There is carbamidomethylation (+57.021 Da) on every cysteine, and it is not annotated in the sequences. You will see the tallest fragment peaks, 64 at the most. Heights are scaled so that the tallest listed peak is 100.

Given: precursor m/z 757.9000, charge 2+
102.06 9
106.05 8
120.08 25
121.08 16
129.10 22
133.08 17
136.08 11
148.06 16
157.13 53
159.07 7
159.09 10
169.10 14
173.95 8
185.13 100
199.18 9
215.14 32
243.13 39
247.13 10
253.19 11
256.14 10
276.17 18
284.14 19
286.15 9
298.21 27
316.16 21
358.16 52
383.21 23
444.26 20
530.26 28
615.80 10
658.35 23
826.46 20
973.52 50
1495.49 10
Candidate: ALLEDPAFKPWVE (99%)
Modified residues: none; Elemental formula: C73H107N15O20; Calculated mass: 1513.7817 Da; Precursor mass error: +2.5 ppm; Share of listed intensity explained: 79%; Bonds covered: 7 of 12; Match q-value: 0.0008; Protein's organism: Physcomitrium patens; Precursor neutral mass: 1513.785 Da; Peptide ends: one end was not made by the enzyme; Order not fixed by the main ion series: A1-L2, E4-D5, P6-F8, P10-W11
Labelled peaks:
  148.06 y_1
  247.13 y_2
  530.26 y_4
  658.35 y_5
  973.52 y_8
  185.13 b_2
  298.21 b_3
  157.13 a_2
  169.10 int(PA)
  215.14 int(LE-CO)
  243.13 int(LE)
  256.14 int(PW-CO)
  276.17 int(FK)
  284.14 int(PW)
  316.16 int(PAF)
  358.16 int(LED)
  383.21 int(PWV)
  444.26 int(PAFK)
  102.06 imm E
  120.08 imm F
  159.09 imm W

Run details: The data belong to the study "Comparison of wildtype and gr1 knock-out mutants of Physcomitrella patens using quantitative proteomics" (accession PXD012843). Taxon: Physcomitrium patens. The sample: material: protonema; treatment: low light; mixed genotypes: wild type background (plastid roGFP2 sensor line) and gr1 knockout. The sample was digested using trypsin. Fragment spectra were generated by HCD and measured on Q Exactive.